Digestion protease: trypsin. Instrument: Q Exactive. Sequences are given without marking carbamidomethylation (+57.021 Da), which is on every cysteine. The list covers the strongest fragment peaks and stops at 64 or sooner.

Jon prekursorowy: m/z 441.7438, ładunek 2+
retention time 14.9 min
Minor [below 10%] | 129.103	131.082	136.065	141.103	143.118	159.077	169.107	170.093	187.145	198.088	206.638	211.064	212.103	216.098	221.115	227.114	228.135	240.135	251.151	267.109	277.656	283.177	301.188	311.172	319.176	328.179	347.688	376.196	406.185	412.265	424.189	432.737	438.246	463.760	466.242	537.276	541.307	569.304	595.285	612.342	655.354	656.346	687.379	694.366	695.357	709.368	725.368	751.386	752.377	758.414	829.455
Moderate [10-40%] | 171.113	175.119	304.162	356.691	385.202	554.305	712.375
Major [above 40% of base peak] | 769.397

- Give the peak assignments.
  {"y(1)": 175.119, "y(2)": 304.162, "y(4)": 554.305, "y(4)++": 277.656, "y(5)": 655.354, "y(5)++": 328.179, "y(6)": 712.375, "y(6)++": 356.691, "y(7)": 769.397, "y(7)++": 385.202, "b(2)": 171.113, "b(3)": 228.135, "y(4)-NH3": 537.276, "y(5)-H2O++": 319.176, "y(6)-H2O": 694.366, "y(6)-H2O++": 347.688, "y(7)-H2O": 751.386, "y(7)-NH3": 752.377, "y(7)-H2O++": 376.196, "b(4)-H2O": 311.172, "a(2)": 143.118, "prec-H2O++": 432.737, "GT-CO internal": 131.082, "GT internal": 159.077, "GGT-H2O internal": 198.088, "GGT internal": 216.098, "IH internal": 251.151, "HE internal": 267.109}

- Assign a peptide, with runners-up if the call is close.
  LGGTIHER
Chance of being right: 99%
Other candidates: none

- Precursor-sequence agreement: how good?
  The error is +1.3 ppm relative to the theoretical m/z of 441.7432.

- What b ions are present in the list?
  b2 and b3.

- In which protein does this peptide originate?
  Oxidoreductase, short-chain dehydrogenase/reductase family (BruAb1_0467, Q57ES2), residues 74 to 81.